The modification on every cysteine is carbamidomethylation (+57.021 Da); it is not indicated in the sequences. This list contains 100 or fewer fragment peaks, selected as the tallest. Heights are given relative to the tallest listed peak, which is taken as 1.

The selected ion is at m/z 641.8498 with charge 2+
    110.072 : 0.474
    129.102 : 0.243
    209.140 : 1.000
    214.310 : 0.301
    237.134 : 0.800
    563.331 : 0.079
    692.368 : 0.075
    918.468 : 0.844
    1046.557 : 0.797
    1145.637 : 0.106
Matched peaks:
imm H 110.07
a2 209.14
b2 237.13
y4 563.33
y5 692.37
y7 918.47
y8 1046.56
y9 1145.64
Interpretation: HVKPEEYKPR
Posterior probability: 99%
Molecular formula: C58H91N17O16
Mass error: +1.6 ppm
Bond coverage: 5 of 9
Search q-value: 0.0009
Source protein: Actin-modulator (DPMN_118095, A0A9D4JQT0)
Neutral mass: 1281.685 Da
Stretches of unproven order: P4-E5, Y7-R10

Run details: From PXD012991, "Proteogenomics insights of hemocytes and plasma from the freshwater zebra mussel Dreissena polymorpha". Sample species: Dreissena polymorpha. The protein sample was treated with trypsin for digestion. Instrument | Q Exactive.